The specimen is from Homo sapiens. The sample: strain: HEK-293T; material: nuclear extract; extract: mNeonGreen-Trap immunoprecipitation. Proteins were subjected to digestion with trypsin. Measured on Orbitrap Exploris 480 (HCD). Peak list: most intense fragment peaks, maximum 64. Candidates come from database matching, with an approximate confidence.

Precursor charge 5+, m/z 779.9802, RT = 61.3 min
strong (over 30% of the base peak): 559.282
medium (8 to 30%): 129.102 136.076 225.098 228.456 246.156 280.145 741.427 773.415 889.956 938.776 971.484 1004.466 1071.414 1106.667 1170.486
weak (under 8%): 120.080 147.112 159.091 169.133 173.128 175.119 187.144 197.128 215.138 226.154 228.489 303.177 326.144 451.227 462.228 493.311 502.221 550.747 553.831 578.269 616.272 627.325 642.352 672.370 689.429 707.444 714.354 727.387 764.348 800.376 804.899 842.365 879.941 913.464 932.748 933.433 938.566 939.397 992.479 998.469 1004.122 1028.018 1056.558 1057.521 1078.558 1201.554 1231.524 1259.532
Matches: {"SHTASELDDDVPKANCLSTESTDTPKAPVITLPSEAR": "fairly high, 90%"}
Elemental formula: C163H267N45O63S; Precursor mass error: -3.8 ppm; Matched intensity: 55%; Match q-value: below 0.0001
Matched peaks: 175.119 y1, 246.156 y2, 462.228 y4, 559.282 y5, 280.145 y5(2+), 672.370 y6, 773.415 y7, 1057.521 y30(3+), 225.098 b2, 326.144 b3, 1071.414 b10, 1170.486 b11, 842.365 b16(2+), 1259.532 b24(2+), 1004.122 b29(3+), 169.133 internal-VP-CO, 187.144 internal-IT-CO, 197.128 internal-VP, 215.138 internal-IT, 226.154 internal-PK, 493.311 internal-PKAPV, 627.325 internal-PKANCL, 1004.466 b29(3+)+i